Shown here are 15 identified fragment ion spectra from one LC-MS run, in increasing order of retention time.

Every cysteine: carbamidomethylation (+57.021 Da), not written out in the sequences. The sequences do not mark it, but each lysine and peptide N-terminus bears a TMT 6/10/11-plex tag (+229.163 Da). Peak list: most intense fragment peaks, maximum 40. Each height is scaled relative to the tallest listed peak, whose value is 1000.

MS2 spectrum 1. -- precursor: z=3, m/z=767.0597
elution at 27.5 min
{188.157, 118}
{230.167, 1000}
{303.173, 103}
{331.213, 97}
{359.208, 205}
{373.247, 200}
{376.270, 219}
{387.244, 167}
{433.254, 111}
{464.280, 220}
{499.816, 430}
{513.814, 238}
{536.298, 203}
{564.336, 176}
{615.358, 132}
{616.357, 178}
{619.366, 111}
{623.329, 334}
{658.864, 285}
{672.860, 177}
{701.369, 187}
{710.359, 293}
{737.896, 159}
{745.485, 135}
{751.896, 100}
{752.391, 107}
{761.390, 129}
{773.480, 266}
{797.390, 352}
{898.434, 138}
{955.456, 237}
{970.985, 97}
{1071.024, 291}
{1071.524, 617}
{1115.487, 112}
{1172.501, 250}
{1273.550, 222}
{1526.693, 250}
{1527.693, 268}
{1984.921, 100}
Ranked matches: {"EGKPGVTGCGTSSSCK": "99%"}
Fragment ions:
230.167: tag ion
797.390: y5
623.329: y3
710.359: y4
1527.693: y13 M+1
773.480: b3
1172.501: y9
1526.693: y13
513.814: b6++
955.456: y7
1273.550: y10
464.280: b5++
376.270: y1
359.208: b1
536.298: y2
701.369: b10++
672.860: b9++
564.336: b7++
387.244: b3++
898.434: y6
745.485: a3
761.390: prec-NH3+++
1115.487: y8
751.896: b11++
331.213: a1
970.985: y15++

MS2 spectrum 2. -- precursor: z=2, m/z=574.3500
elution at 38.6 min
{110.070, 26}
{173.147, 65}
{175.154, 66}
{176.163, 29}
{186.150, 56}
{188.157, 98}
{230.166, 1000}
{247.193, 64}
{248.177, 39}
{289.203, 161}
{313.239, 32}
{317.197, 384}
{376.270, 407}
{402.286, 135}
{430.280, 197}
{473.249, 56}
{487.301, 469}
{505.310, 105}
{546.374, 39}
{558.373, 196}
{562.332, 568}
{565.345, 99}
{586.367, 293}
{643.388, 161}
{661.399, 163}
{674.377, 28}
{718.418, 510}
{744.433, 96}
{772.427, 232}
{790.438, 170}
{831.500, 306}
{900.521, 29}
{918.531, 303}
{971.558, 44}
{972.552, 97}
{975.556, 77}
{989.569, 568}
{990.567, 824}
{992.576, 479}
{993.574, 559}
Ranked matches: {"SLGVGEK": "99%"}
Protein match: 182 kDa tankyrase-1-binding protein (Tnks1bp1, P58871)
Fragment ions:
230.166: tag ion
562.332: y3
718.418: y5
487.301: b3
376.270: y1
317.197: b1
831.500: y6
586.367: b4
772.427: b6
430.280: b2
558.373: a4
661.399: y4
643.388: b5
289.203: a1
402.286: a2
505.310: y2
565.345: prec-H2O++
744.433: a6

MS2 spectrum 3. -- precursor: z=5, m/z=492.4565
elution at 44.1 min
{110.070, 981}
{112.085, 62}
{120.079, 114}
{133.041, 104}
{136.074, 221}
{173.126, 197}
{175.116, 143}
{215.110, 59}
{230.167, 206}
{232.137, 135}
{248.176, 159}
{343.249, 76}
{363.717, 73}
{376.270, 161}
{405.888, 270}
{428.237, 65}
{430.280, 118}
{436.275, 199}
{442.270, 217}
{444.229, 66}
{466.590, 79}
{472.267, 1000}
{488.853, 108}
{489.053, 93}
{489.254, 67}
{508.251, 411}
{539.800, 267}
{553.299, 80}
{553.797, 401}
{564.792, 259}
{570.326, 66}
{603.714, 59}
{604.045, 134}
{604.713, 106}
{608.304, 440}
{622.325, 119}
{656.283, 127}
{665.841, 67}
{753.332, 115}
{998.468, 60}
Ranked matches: {"LSLERDYHSLCERQPIGR": "99%"}
Protein match: G protein-coupled receptor kinase 6 (Grk6, O70293)
Fragment ions:
472.267: b6++
110.070: imm(H)
608.304: y10++
508.251: y8++
553.797: b7++
564.792: y9++
136.074: imm(Y)
442.270: y4
230.167: tag ion
175.116: y1
232.137: y2
622.325: b8++
430.280: b2
488.853: prec-H2O^5
133.041: imm(C(cam))
489.053: prec-NH3^5
553.299: y5-NH3
343.249: b1
363.717: y6++
665.841: b9++
489.254: prec-NH3^5 M+1
444.229: b9+++
570.326: y5
428.237: y7++
112.085: imm(R-NH3)
998.468: y8-NH3
215.110: y2-NH3

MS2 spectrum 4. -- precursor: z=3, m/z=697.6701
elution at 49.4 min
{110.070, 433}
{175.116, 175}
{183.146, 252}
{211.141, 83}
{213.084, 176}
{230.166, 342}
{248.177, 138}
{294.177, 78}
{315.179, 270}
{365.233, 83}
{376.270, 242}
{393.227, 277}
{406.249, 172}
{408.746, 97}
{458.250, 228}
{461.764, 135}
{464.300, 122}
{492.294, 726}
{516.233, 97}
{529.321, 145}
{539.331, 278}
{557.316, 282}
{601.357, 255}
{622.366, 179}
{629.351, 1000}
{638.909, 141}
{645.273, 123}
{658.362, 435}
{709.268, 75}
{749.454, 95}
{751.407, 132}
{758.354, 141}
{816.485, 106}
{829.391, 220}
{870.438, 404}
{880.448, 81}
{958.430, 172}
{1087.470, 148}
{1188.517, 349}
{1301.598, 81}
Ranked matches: {"YVHPLTEEAIEEM(+15.99)ER": "90%"}
Protein match: Ferrochelatase, mitochondrial (Fech, P22315)
Fragment ions:
629.351: b3
492.294: b2
110.070: imm(H)
1188.517: y10-CH4SO
230.166: tag ion
393.227: b1
315.179: b3++
601.357: a3
829.391: y7-CH4SO
175.116: y1
958.430: y8-CH4SO
1087.470: y9-CH4SO
758.354: y6-CH4SO
461.764: b6-H2O++
645.273: y5-CH4SO
464.300: a2
516.233: y4-CH4SO
365.233: a1
1301.598: y11-CH4SO
709.268: y5

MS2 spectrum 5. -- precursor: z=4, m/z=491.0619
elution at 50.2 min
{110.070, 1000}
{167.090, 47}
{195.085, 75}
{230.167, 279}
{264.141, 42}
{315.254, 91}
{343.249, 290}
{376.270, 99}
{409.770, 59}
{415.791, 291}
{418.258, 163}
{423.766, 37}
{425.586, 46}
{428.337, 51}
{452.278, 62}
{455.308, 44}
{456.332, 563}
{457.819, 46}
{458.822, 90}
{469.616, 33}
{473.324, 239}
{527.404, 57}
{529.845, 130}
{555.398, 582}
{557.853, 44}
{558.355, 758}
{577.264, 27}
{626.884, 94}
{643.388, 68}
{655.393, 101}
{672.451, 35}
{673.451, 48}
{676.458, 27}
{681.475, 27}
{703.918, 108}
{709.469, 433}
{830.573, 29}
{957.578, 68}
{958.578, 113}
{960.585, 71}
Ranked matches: {"IIVPGHGLDKPK": "99%"}
Protein match: FK506-binding protein-like (Fkbpl, O35450)
Fragment ions:
110.070: imm(H)
558.355: y6++
555.398: b3
456.332: b2
709.469: b5
415.791: y3++
343.249: b1
230.167: tag ion
473.324: y2
418.258: y7+++
529.845: y5++
703.918: y9++
655.393: y8++
376.270: y1
626.884: y7++
315.254: a1
195.085: int(GH)
643.388: int(GLDK)
452.278: b7++
527.404: a3
428.337: a2
167.090: int(GH-CO)
455.308: y2-H2O
423.766: b6++
469.616: y9+++
830.573: y3
681.475: a5
577.264: int(PGHGLD)

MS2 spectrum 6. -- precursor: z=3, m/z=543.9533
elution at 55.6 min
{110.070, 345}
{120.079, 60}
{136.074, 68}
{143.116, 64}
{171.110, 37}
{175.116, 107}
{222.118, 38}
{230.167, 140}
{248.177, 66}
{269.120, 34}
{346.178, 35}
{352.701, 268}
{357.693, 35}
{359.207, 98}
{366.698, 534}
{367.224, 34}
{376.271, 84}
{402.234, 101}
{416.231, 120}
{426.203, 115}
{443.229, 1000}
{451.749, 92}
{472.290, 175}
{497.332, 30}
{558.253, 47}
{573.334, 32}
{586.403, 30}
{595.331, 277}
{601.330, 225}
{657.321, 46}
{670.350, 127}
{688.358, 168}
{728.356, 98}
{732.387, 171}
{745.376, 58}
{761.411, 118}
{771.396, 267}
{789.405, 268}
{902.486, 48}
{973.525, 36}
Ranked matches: {"ELESTIAVDPGNR": "99%"}
Protein match: D-glutamate cyclase, mitochondrial (Dglucy, Q8BH86)
Fragment ions:
443.229: y4
789.405: b5
771.396: b5-H2O
601.330: b3
472.290: b2
688.358: b4
230.167: tag ion
670.350: b4-H2O
761.411: a5
426.203: y4-NH3
175.116: y1
359.207: b1
728.356: y7
143.116: int(AV-CO)
902.486: b6
558.253: y5
657.321: y6
222.118: y4++
171.110: int(AV)
973.525: b7
346.178: y3
269.120: int(PGN)
573.334: a3

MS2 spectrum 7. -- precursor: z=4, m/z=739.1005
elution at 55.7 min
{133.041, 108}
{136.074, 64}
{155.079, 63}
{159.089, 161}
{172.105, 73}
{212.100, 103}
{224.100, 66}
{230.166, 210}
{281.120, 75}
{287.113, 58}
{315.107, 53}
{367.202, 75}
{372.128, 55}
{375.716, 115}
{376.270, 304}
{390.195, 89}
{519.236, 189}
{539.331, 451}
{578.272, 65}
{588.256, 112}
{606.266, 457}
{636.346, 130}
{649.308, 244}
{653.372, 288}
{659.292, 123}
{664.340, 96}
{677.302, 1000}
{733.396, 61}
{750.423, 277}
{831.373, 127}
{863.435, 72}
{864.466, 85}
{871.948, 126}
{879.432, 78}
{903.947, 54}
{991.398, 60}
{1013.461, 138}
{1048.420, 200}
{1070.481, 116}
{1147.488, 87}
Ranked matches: {"CESAPGCGVWQRPM(+15.99)IDNPNYK": "99%"}
Protein match: Calnexin (Canx, P35564)
Fragment ions:
677.302: b4
606.266: b3
539.331: y2
376.270: y1
653.372: y3
750.423: y4
649.308: a4
230.166: tag ion
1048.420: b8
519.236: b2
159.089: imm(W)
636.346: y3-NH3
831.373: b6
871.948: y12-CH4SO++
659.292: b4-H2O
375.716: y4++
588.256: b3-H2O
133.041: imm(C(cam))
212.100: int(NP)
390.195: b1
1147.488: b9
864.466: y5
367.202: y4-NH3++
578.272: a3
136.074: imm(Y)
155.079: int(PG)
733.396: y4-NH3
991.398: b7
372.128: int(PGCG)
903.947: y12++
315.107: int(PGC)

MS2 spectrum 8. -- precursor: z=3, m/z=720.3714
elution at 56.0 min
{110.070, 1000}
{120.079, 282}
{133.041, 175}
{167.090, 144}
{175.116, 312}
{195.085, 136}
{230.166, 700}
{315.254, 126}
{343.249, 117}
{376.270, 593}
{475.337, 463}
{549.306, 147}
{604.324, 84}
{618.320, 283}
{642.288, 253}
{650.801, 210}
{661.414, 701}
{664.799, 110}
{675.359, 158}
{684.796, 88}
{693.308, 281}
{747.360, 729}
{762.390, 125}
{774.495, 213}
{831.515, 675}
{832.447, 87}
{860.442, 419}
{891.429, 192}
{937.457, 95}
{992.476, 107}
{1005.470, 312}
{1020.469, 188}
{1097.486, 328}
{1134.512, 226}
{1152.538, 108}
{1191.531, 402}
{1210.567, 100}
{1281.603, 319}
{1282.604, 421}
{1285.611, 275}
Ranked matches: {"TTGEELCNGHGLWVK": "99%"}
Protein match: E3 ubiquitin-protein ligase HECTD3 (Hectd3, Q3U487)
Fragment ions:
110.070: imm(H)
747.360: b5
661.414: y3
230.166: tag ion
831.515: y5
376.270: y1
475.337: y2
860.442: b6
1191.531: b9
618.320: b4
693.308: b11++
1134.512: b8
774.495: y4
1020.469: b7
133.041: imm(C(cam))
167.090: int(GH-CO)
195.085: int(GH)
762.390: y11-H2O++
664.799: b10++
992.476: a7
684.796: b11-NH3++
832.447: a6

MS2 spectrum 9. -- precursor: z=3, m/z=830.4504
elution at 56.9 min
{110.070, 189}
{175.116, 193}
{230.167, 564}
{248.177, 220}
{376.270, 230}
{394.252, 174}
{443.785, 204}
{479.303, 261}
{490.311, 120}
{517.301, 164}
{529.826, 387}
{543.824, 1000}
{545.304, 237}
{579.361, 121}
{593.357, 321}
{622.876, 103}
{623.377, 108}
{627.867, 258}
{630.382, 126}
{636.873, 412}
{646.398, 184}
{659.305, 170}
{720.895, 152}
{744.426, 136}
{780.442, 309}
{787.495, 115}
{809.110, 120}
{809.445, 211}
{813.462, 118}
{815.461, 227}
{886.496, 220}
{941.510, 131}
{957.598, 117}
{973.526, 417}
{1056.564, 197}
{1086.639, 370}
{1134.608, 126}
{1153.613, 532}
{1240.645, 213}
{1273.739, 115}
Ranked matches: {"AKEVAEVSPM(+15.99)SAANISIAAR": "99%"}
Protein match: Voltage-dependent N-type calcium channel subunit alpha-1B (Cacna1b, O55017)
Fragment ions:
543.824: b6++
230.167: tag ion
1153.613: y12-CH4SO
973.526: y10
636.873: b8++
1086.639: b6
593.357: b7++
479.303: b5++
627.867: b8-H2O++
815.461: y8
886.496: y9
1240.645: y13-CH4SO
443.785: b4++
1056.564: y11-CH4SO
175.116: y1
394.252: b3++
517.301: y5
744.426: y7
630.382: y6
957.598: b5
787.495: b3

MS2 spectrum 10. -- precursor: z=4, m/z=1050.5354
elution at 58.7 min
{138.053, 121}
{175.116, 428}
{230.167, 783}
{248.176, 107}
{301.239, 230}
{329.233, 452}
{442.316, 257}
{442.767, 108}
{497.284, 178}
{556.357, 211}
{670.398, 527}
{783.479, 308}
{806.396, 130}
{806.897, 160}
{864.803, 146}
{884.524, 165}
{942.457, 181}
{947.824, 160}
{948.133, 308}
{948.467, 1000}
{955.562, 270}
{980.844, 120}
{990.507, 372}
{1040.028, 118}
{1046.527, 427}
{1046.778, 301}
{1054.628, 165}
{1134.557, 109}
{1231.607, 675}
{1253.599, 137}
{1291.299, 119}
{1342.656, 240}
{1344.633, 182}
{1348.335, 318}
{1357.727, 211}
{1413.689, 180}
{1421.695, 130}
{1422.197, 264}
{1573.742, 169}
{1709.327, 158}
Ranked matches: {"VINNITAVSSEPPVREGCSENKQPSATALNTTAER": "90%"}
Protein match: G protein-regulated inducer of neurite outgrowth 3 (Gprin3, Q8BWS5)
Fragment ions:
948.467: y24+++ M+1
230.167: tag ion
1231.607: y12
670.398: b4
329.233: b1
175.116: y1
783.479: b5
948.133: y24+++
955.562: b7
1422.197: y24++ M+1
442.316: b2
301.239: a1
1357.727: b11
556.357: b3
1054.628: b8
884.524: b6
1421.695: y24++
1134.557: y11

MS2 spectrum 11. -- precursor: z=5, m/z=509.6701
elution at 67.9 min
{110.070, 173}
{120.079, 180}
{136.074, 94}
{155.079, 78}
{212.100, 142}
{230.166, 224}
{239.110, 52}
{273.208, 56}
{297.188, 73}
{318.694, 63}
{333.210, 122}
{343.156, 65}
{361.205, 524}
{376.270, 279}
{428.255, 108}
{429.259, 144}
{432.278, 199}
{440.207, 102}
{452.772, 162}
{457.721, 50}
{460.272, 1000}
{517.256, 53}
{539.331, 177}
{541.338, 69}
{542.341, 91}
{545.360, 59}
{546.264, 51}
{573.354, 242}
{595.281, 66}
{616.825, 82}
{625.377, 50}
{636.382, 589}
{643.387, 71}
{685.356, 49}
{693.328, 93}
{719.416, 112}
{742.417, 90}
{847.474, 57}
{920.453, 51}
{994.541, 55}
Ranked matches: {"MVIPGGIDVHTHFQM(+15.99)PYK": "90%"}
Protein match: Dihydropyrimidinase-related protein 3 (Dpysl3, Q62188)
Fragment ions:
460.272: b2
636.382: y3
361.205: b1
376.270: y1
573.354: b3
230.166: tag ion
432.278: a2
120.079: imm(F)
539.331: y2
110.070: imm(H)
212.100: int(PGG)
333.210: a1
719.416: y4-CH4SO
440.207: int(PGGID)
136.074: imm(Y)
155.079: int(PG)
343.156: int(GGID)
318.694: y3++
545.360: a3
847.474: y5-CH4SO
994.541: b8-H2O
239.110: int(HT)

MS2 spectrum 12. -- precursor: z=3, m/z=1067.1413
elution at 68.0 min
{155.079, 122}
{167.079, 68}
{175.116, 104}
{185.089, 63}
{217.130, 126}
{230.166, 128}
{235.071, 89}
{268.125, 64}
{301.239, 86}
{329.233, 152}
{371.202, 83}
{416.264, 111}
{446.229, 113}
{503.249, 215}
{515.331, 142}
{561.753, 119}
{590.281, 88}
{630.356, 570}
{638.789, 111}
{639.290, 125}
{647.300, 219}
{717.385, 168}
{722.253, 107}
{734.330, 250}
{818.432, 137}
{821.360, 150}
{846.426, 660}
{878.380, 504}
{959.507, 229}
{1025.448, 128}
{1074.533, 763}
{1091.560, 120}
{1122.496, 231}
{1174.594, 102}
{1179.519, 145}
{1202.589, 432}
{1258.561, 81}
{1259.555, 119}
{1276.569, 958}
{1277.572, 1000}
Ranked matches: {"VSVDSELDQPSTSM(+15.99)SDPGPFGSSGSGPSSR": "99%"}
Protein match: Rab11 family-interacting protein 5 (Rab11fip5, Q6ZQ33)
Fragment ions:
1277.572: y14 M+1
1276.569: y14
1074.533: b8
846.426: b6
630.356: b4
878.380: y10
1202.589: b9
734.330: y8
1122.496: y12
959.507: b7
647.300: y7
503.249: y5
717.385: b5
329.233: b1
821.360: y9
1179.519: y13
515.331: b3
818.432: a6
1025.448: y11
230.166: tag ion
639.290: y14++ M+1
155.079: int(PG)
561.753: y12++
1259.555: y14-NH3
446.229: y4
638.789: y14++
416.264: b2
175.116: y1
1174.594: a9
235.071: int(SM(+15.99))
590.281: y6
301.239: a1
1258.561: y14-H2O
167.079: int(PS-H2O)
185.089: int(PS)

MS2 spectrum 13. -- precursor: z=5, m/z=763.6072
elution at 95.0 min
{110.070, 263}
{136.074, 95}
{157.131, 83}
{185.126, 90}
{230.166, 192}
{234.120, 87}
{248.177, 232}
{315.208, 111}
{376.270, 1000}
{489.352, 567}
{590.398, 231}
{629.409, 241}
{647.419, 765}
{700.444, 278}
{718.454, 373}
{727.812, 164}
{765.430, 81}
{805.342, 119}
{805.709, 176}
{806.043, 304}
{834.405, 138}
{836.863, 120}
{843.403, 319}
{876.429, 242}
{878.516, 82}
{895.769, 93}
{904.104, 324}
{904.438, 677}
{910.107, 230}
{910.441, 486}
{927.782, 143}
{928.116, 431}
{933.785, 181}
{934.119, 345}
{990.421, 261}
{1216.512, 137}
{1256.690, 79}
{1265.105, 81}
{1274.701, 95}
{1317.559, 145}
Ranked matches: {"NFTGRNDANPETHAFVTSPEIVTALAIAGTLK": "90%"}
Protein match: Aconitate hydratase, mitochondrial (Aco2, Q99KI0)
Fragment ions:
376.270: y1
647.419: y4
489.352: y2
910.441: b23+++ M+1
718.454: y5
934.119: b24+++ M+1
843.403: b21+++
806.043: b20+++ M+1
700.444: y5-H2O
110.070: imm(H)
876.429: b22+++
629.409: y4-H2O
590.398: y3
910.107: b23+++
230.166: tag ion
933.785: b24+++
805.709: b20+++
315.208: y4-H2O++
185.126: int(AL)
157.131: int(AL-CO)

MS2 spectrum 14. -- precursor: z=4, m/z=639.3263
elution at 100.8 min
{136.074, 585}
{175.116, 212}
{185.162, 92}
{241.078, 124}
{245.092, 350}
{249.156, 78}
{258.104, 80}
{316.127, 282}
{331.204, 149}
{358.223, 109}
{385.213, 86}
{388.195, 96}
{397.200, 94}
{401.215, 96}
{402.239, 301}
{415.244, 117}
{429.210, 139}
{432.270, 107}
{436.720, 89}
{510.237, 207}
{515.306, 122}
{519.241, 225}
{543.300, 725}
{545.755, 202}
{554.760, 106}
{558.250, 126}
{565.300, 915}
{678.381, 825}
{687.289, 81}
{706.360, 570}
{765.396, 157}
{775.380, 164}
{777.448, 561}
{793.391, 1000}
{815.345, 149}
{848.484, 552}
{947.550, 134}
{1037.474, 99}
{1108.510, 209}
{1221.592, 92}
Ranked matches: {"QGQYSPM(+15.99)AIEEQVAVIYAGVR": "99%"}
Protein match: ATP synthase F(1) complex subunit alpha, mitochondrial (Atp5f1a, Q03265)
Fragment ions:
793.391: b5
565.300: y5
678.381: y6
543.300: b3
136.074: imm(Y)
706.360: b4
777.448: y7
848.484: y8
245.092: int(PM(+15.99))
402.239: y4
316.127: int(PM(+15.99)A)
175.116: y1
1108.510: b8
775.380: b5-H2O
765.396: a5
331.204: y3
429.210: int(PM(+15.99)AI)
947.550: y9
558.250: int(PM(+15.99)AIE)
515.306: a3
415.244: b2
358.223: b1
1037.474: b7
1221.592: b9
385.213: y4-NH3
687.289: int(PM(+15.99)AIEE)
258.104: int(EQ)

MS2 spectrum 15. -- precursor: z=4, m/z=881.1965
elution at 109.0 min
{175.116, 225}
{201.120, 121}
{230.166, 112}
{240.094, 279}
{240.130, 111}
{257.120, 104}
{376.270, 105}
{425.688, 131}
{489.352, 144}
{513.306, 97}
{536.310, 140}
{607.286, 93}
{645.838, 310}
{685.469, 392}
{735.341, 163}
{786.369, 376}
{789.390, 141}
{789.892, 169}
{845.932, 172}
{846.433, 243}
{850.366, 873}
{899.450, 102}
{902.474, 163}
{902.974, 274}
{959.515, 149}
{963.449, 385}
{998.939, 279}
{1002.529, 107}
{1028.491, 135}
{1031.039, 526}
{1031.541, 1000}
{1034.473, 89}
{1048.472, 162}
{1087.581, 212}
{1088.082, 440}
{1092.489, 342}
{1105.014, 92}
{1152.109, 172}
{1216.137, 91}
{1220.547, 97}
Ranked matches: {"EM(+15.99)TQDIEQQLGSLILATDINRQNEFLTR": "99%"}
Protein match: 3',5'-cyclic-AMP phosphodiesterase 7B (Pde7b, Q9QXQ1)
Fragment ions:
1031.541: y18++ M+1
850.366: b5
1031.039: y18++
1088.082: y19++ M+1
963.449: b6
786.369: b5-CH4SO
1092.489: b7
645.838: y10++
902.974: y15++ M+1
846.433: y14++ M+1
175.116: y1
1087.581: y19++
845.932: y14++
789.892: y13++ M+1
735.341: b4
902.474: y15++
789.390: y13++
536.310: y4
1028.491: b7-CH4SO
201.120: int(SL)
230.166: tag ion
1002.529: y17++
257.120: int(QQ)
899.450: b6-CH4SO
1220.547: b8
607.286: b3

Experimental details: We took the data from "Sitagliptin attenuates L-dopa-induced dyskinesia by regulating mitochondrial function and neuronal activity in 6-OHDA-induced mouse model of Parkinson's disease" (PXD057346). Source species: Mus musculus. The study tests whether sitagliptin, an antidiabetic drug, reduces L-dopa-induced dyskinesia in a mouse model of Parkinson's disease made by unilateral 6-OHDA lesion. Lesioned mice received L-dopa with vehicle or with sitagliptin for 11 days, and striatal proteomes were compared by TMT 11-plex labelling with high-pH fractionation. Experimental condition: run type: fraction series; material: striatum; mixed conditions: vehicle + L-dopa and sitagliptin + L-dopa; fraction: fraction 01. Digestion: trypsin. Instrument = Orbitrap Exploris 240; fragmentation = HCD.